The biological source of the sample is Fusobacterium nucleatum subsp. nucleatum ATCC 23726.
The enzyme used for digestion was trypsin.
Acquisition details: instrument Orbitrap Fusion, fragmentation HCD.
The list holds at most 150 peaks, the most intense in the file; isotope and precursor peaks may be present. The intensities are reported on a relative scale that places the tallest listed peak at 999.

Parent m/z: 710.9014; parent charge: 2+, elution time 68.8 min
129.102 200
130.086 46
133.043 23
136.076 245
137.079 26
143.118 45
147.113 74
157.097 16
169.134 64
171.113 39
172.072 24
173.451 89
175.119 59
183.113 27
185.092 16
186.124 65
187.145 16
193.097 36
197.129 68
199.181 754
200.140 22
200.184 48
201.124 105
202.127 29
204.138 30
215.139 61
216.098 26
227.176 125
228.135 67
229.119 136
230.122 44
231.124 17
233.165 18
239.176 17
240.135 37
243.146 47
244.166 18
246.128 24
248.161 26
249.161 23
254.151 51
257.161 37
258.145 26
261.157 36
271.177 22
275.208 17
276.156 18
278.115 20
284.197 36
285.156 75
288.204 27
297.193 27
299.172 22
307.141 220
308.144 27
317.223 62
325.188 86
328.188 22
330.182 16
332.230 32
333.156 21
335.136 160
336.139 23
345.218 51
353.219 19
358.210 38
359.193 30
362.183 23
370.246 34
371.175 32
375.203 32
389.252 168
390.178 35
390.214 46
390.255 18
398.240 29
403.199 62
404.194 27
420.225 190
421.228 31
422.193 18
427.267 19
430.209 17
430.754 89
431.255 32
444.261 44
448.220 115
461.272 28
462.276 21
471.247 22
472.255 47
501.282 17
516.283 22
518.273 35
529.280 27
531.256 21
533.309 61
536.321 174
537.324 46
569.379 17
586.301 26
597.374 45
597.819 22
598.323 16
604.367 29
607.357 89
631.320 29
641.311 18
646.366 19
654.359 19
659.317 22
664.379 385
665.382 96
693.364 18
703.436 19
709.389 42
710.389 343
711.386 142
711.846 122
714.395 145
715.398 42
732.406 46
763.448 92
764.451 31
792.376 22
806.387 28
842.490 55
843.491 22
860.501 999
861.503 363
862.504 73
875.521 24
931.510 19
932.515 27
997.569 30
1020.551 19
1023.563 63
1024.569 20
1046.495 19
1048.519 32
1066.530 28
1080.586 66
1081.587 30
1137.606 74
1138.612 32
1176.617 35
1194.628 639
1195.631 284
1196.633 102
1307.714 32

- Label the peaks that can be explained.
  y1 at 147.113, y2 at 275.208, y3 at 332.230, y4 at 389.252, y5 at 536.321, y6 at 607.357, y7 at 664.379, y8 at 763.448, y9 at 860.501, y9++ at 430.754, y10 at 1023.563, y11 at 1080.586, y12 at 1137.606, y13 at 1194.628, y13++ at 597.819, y14 at 1307.714, y14++ at 654.359, b2 at 227.176, b3 at 284.197, b5 at 398.240, y1-H2O at 129.102, y1-NH3 at 130.086, a2 at 199.181, a5 at 370.246, internal-IG-CO at 143.118, internal-VG at 157.097, internal-PV-CO at 169.134, internal-IG at 171.113, internal-GGG at 172.072, internal-GK at 186.124, internal-PV at 197.129, internal-IGG at 228.135, internal-GGK at 243.146, internal-PVG at 254.151, internal-GGY at 278.115, internal-IGGG at 285.156, internal-PVGA at 325.188, internal-GAFG at 333.156, internal-GGGY at 335.136, internal-VGAF at 375.203, internal-FGGK at 390.214, internal-PVGAF at 472.255, internal-PVGAFG at 529.280, immonium Y at 136.076, immonium Y iso1 at 137.079, a2 iso1 at 200.184, internal-GGGY iso1 at 336.139, y4 iso1 at 390.255, y9++ iso1 at 431.255, y5 iso1 at 537.324, y13++ iso1 at 598.323, y7 iso1 at 665.382, y8 iso1 at 764.451, y9 iso1 at 861.503, y9 iso2 at 862.504, y10 iso1 at 1024.569, y11 iso1 at 1081.587, y12 iso1 at 1138.612, y13 iso1 at 1195.631, y13 iso2 at 1196.633

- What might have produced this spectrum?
  IIGGGYPVGAFGGKK, 99%

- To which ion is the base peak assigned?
  m/z 860.501 is identified as y9, representing the last 9 residues (PVGAFGGKK), charge 1+.

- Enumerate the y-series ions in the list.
  y1, y2, y3, y4, y5, y6, y7, y8, y9, y10, y11, y12, y13 and y14.